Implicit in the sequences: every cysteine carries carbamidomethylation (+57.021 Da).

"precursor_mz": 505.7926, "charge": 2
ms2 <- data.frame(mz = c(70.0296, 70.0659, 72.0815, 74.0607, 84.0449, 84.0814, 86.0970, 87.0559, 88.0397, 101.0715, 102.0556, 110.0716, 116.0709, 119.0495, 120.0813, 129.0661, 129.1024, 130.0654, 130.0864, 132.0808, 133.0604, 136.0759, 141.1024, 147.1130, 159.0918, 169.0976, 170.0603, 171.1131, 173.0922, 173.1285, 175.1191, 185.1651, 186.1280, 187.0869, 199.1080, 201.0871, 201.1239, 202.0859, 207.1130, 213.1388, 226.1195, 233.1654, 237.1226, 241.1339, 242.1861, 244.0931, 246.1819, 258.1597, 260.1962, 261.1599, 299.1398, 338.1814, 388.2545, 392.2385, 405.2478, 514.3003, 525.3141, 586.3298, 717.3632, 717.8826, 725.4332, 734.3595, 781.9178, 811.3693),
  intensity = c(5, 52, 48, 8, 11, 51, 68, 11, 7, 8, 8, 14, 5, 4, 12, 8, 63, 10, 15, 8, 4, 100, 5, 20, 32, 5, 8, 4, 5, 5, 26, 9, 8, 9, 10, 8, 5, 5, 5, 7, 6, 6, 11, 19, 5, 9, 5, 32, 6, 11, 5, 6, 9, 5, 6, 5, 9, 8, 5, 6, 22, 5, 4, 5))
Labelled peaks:
y1 +K	147.11
y2 +L	260.20
y4 +AG	388.25
y5 +H	525.31
y7 +TV	725.43
y1-H2O	129.10
y1-NH3	130.09
y2-H2O	242.19
a2	258.16
int TVH	338.18
V immonium	72.08
T immonium	74.06
K-NH3 immonium	84.08
L/I immonium	86.10
H immonium	110.07
W immonium	159.09
Candidates:
1) WVTVHAGLK (confidence 0.99)
Modifications: none | Backbone bonds with an ion: 5 of 8 | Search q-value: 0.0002 | Order not shown by the fragments: W1-V2, T3-V4, A6-G7

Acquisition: Protein cleavage by trypsin. The spectra come from Q Exactive, and fragmentation was by HCD.